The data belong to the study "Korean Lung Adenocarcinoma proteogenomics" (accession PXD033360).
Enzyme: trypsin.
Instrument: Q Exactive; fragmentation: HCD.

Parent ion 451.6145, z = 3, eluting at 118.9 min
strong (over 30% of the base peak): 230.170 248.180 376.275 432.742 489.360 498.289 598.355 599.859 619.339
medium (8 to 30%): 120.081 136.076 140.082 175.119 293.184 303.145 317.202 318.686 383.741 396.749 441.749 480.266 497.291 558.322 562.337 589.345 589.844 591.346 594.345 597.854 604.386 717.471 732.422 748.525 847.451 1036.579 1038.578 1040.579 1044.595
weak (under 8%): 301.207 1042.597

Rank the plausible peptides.
[TMT6plex]-SYRLDIK[TMT6plex] (confidence 99%)

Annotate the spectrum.
136.076,imm(Y)
230.170,cleaved tag
317.202,b1
318.686,b3²⁺
376.275,y1
432.742,b5²⁺
480.266,b2
489.360,y2
604.386,y3
619.339,b3-NH3
717.471,y4
732.422,b4-NH3
847.451,b5-NH3

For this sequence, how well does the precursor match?
theoretical_mz=451.6149; error=-0.9 ppm.

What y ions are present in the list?
y1, y2, y3 and y4.

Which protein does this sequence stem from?
Histone acetyltransferase type B catalytic subunit (HAT1, O14929), residues 350 to 356.